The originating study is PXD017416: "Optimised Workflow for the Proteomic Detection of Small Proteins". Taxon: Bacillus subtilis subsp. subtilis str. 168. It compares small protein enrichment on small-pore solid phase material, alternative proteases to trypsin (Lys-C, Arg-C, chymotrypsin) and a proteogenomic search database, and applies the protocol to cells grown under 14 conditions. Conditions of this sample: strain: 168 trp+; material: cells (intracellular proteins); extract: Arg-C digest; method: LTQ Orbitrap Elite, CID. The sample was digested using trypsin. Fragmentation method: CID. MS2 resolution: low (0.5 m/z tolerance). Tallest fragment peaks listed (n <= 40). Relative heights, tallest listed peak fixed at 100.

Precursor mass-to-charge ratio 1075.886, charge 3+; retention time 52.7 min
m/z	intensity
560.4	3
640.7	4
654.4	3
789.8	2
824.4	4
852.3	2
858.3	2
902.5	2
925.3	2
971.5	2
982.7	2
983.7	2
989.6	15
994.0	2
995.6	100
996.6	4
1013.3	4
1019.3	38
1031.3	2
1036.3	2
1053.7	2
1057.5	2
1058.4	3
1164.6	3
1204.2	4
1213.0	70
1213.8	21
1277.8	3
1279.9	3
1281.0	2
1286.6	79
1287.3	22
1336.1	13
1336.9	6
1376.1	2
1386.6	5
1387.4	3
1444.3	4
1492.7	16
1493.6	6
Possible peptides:
#1 VAAPDTVFPFSQ(deam)AESVWLPNHKDVLETAR, likely, 65%
#2 VAAPDTVFPFSQAESVWLPN(deam)HKDVLETAR, unlikely, 10%
#3 another sequence or form, unlikely, 25%
Annotation (best match):
560.4	3	?
640.7	4	?
654.4	3	b7
789.8	2	?
824.4	4	b16++
852.3	2	?
858.3	2	y22+++
902.5	2	?
925.3	2	?
971.5	2	?
982.7	2	?
983.7	2	?
989.6	15	y26-H2O+++
994.0	2	?
995.6	100	y26+++
996.6	4	?
1013.3	4	?
1019.3	38	y27+++
1031.3	2	?
1036.3	2	?
1053.7	2	?
1057.5	2	?
1058.4	3	?
1164.6	3	?
1204.2	4	?
1213.0	70	y21++
1213.8	21	?
1277.8	3	?
1279.9	3	?
1281.0	2	?
1286.6	79	y22++
1287.3	22	?
1336.1	13	y23++
1336.9	6	?
1376.1	2	?
1386.6	5	?
1387.4	3	?
1444.3	4	y25++
1492.7	16	y26++
1493.6	6	?